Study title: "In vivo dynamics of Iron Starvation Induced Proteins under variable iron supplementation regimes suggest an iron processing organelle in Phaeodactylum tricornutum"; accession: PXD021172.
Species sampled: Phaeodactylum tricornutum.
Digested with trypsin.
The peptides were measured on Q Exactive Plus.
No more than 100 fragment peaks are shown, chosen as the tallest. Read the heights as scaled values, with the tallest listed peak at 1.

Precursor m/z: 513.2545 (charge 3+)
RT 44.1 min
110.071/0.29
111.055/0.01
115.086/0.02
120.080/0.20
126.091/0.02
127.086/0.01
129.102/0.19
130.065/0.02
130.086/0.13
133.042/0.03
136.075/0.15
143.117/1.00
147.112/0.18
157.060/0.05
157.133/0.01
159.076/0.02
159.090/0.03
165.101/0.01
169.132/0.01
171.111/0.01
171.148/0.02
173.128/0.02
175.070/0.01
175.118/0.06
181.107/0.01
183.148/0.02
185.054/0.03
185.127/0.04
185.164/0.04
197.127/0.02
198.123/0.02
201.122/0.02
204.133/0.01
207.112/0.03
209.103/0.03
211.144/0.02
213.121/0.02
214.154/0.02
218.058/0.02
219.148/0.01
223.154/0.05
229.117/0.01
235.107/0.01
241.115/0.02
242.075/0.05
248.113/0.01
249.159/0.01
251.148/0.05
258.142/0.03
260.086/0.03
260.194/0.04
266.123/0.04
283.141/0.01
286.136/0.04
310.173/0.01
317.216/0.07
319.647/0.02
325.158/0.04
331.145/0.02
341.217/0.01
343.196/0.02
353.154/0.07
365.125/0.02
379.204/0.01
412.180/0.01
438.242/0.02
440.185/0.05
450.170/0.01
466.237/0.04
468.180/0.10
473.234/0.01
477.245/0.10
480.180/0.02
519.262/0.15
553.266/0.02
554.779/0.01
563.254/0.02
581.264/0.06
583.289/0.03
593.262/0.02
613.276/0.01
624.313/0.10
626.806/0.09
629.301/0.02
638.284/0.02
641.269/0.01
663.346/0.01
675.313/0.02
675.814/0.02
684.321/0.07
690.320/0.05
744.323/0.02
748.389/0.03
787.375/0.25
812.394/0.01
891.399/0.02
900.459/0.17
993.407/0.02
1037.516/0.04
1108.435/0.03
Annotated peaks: 147.11: y1 +K, 260.19: y2 +L, 317.22: y3 +G, 477.25: y4 +C[+57.0215], 624.31: y5 +F, 787.38: y6 +Y, 900.46: y7 +I, 1037.52: y8 +H, 519.26: y8++, 554.78: y9++ +A, 583.29: y10++ +G, 626.81: y11++ +S, 684.32: y12++ +D, 171.11: b1 +[+57.0215]-L, 286.14: b2 +D, 638.28: b6, 319.65: b6++, 129.10: y1-H2O, 130.09: y1-NH3, 675.31: y12-H2O++, 412.18: b4-H2O, 143.12: a1, 258.14: a2, 181.11: AH-CO internal, 209.10: AH internal, 218.06: C[+57.0215]G internal, 223.15: HI-CO internal, 242.08: DSG-H2O internal, 251.15: HI internal, 260.09: DSG internal, 266.12: GAH internal, 353.15: SGAH internal, 365.13: FC[+57.0215]G internal, 379.20: GAHI internal, 110.07: imm H, 120.08: imm F, 133.04: imm C(cam), 136.08: imm Y, 675.81: y12-H2O++ 13C
Candidates, best first:
1) [+57.0215]-LDSGAHIYFC[+57.0215]GLK (confidence 0.90)
Modifications: carbamidomethylation on the N-terminus and carbamidomethylation on C10
Theoretical neutral mass: 1536.7395 Da
Precursor error: +1.4 ppm
Protein: ferredoxin--NADP(+) reductase (PHATRDRAFT_23717, B7GCT8)
Location: 289-301
Precursor neutral mass: 1536.742 Da
Residues the ladder does not order: none